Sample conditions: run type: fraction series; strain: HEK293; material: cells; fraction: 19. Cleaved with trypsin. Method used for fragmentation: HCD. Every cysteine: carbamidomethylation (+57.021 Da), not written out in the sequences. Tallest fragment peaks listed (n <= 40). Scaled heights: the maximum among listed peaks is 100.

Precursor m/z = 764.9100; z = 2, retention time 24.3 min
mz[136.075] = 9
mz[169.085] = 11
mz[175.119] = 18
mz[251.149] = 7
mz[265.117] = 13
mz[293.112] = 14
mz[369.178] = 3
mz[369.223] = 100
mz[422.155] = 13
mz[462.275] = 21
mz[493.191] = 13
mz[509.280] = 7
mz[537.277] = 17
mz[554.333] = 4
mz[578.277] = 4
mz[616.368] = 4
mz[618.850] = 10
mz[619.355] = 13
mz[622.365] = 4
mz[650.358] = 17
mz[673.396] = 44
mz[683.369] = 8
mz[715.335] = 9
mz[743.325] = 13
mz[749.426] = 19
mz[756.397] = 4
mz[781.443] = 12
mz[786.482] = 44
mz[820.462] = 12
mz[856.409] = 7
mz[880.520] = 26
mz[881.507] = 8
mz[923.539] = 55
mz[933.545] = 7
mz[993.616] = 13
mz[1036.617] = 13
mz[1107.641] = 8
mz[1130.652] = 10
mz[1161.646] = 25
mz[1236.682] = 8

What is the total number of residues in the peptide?
A total of 13 residues.

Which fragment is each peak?
y8 at 923.539, y6 at 673.396, y7 at 786.482, y8^2+ at 462.275, y1 at 175.119, b2 at 293.112, b3 at 422.155, y9 at 1036.617, b6 at 743.325, a2 at 265.117, b4 at 493.191, y11^2+ 13C at 619.355, y11^2+ at 618.850, a6 at 715.335, immonium Y at 136.075, y10 at 1107.641, y11 at 1236.682, y12^2+ at 683.369, internal LH at 251.149, b7 at 856.409, prec-NH3^2+ at 756.397, y10^2+ at 554.333, y5 at 616.368

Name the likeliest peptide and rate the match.
1. YQ(+0.98)EALHLGSQLLR 0.99

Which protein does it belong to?
26S proteasome non-ATPase regulatory subunit 11 (PSMD11, O00231), residues 143 to 155.